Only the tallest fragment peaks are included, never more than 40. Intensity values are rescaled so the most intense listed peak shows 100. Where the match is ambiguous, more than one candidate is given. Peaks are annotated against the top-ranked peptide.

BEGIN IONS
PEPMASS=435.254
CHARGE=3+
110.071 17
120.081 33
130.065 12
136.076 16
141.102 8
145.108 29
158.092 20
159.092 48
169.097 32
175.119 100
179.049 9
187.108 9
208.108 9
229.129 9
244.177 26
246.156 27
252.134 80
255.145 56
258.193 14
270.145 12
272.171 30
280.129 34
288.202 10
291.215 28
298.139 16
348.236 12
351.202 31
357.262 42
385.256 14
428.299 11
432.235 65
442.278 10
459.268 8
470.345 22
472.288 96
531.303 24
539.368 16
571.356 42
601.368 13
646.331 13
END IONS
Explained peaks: 145.108 is intact tag, 158.092 is y1-NH3, 159.092 is imm(W), 175.119 is y1, 208.108 is y3-NH3(2+), 229.129 is y2-NH3, 244.177 is b1, 246.156 is y2, 357.262 is b2, 432.235 is y3, 470.345 is b3, 531.303 is y4, 539.368 is b4-H2O, 646.331 is y5
Best hit: (itraq4)-VLISTDVWAR 99%
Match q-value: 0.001
Measured neutral mass: 1302.740 Da
Residues the ladder does not order: S4-T5

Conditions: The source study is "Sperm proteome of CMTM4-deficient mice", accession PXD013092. Origin (species): Mus musculus. Sample conditions: material: sperm; itraq mix: Cmtm4 knockout and wild type. Cleaved with trypsin. MS instrument: Q Exactive.